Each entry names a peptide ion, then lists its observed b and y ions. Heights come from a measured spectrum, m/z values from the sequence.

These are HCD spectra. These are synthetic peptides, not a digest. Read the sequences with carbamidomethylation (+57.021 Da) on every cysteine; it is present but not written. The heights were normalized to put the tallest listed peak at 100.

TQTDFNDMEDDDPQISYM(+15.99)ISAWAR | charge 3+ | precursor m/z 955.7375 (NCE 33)
175.12=45 <y1>,230.11=46 <b2>,246.16=23 <y2>,331.16=14 <b3>,432.24=19 <y3>
446.19=18 <b4>,503.27=29 <y4>,590.30=70 <y5>,593.26=6 <b5>,703.39=52 <y6>
707.30=7 <b6>,719.86=13 <y12(2+)>,822.33=20 <b7>,850.42=31 <y7>,1013.49=32 <y8>
1082.41=6 <b9>,1100.52=100 <y9>,1213.60=29 <y10>,1341.66=6 <y11>,1427.49=23 <b12>
1438.71=8 <y12>

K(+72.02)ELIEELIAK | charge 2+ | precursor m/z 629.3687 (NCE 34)
147.11=32 <y1>,218.15=50 <y2>,330.17=100 <b2>,331.23=27 <y3>,343.19=2 <b5(2+)>
443.25=66 <b3>,444.32=20 <y4>,556.33=7 <b4>,573.36=14 <y5>,685.38=5 <b5>
702.40=51 <y6>,814.42=14 <b6>,815.49=52 <y7>,927.50=7 <b7>,928.57=96 <y8>
1040.59=4 <b8>,1057.61=39 <y9>

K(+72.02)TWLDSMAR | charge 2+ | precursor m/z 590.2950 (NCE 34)
175.12=100 <y1>,246.16=11 <y2>,302.17=18 <b2>,464.23=17 <y4>,503.24=39 <b8(2+)>
579.26=21 <y5>,692.34=17 <y6>,878.42=52 <y7>,979.47=26 <y8>,1005.47=17 <b8>

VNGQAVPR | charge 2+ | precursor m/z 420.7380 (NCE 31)
175.12=100 <y1>,214.12=20 <b2>,271.14=13 <b3>,272.17=36 <y2>,314.18=6 <y6(2+)>
371.20=79 <y7(2+)>,371.24=18 <y3>,399.20=8 <b4>,442.28=43 <y4>,470.24=1 <b5>
569.30=1 <b6>,570.34=9 <y5>,627.36=57 <y6>,741.40=50 <y7>

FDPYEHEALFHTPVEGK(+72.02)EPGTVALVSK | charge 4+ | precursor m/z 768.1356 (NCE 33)
147.11=11 <y1>,234.14=26 <y2>,263.10=12 <b2>,308.71=1 <y6(2+)>,333.21=14 <y3>
360.16=3 <b3>,436.27=70 <y9(2+)>,446.30=14 <y4>,517.33=27 <y5>,523.22=3 <b4>
616.40=18 <y6>,652.26=6 <b5>,693.81=5 <b11(2+)>,717.45=15 <y7>,744.33=13 <b12(2+)>
774.47=31 <y8>,789.32=9 <b6>,792.86=2 <b13(2+)>,842.39=13 <b14(2+)>,871.52=100 <y9>
875.41=2 <b23(3+)>,906.92=11 <b15(2+)>,918.36=8 <b7>,935.43=20 <b16(2+)>,989.40=9 <b8>
1000.57=15 <y10>,1035.48=8 <b17(2+)>,1100.01=16 <b18(2+)>,1102.48=11 <b9>,1227.57=3 <b21(2+)>
1249.55=10 <b10>,1386.61=9 <b11>,1418.70=2 <b25(2+)>,1487.66=14 <b12>

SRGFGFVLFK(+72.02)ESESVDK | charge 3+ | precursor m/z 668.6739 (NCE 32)
147.11=6 <y1>,262.14=9 <y2>,289.15=4 <y5(2+)>,326.66=4 <b6(2+)>,497.24=21 <y8(2+)>
505.25=18 <b5>,570.77=4 <y9(2+)>,577.28=3 <y5>,652.32=37 <b6>,664.31=25 <y6>
751.39=100 <b7>,793.36=73 <y7>,864.47=33 <b8>,993.47=22 <y8>,1011.54=21 <b9>
1140.54=16 <y9>,1211.66=1 <b10>

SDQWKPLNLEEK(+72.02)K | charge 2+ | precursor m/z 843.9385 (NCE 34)
147.11=30 <y1>,203.07=14 <b2>,331.12=44 <b3>,347.23=27 <y2>,476.27=11 <y3>
517.20=20 <b4>,605.31=6 <y4>,945.53=5 <y7>,1042.58=100 <y8>,1170.67=19 <y9>
1340.65=7 <b11>,1356.75=8 <y10>

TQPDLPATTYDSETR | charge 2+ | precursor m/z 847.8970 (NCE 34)
175.12=20 <y1>,230.11=25 <b2>,276.17=6 <y2>,492.24=17 <y4>,570.76=9 <y10(2+)>
871.38=7 <y7>,972.43=10 <y8>,1043.46=9 <y9>,1140.52=100 <y10>,1253.60=18 <y11>
1368.63=6 <y12>,1465.68=53 <y13>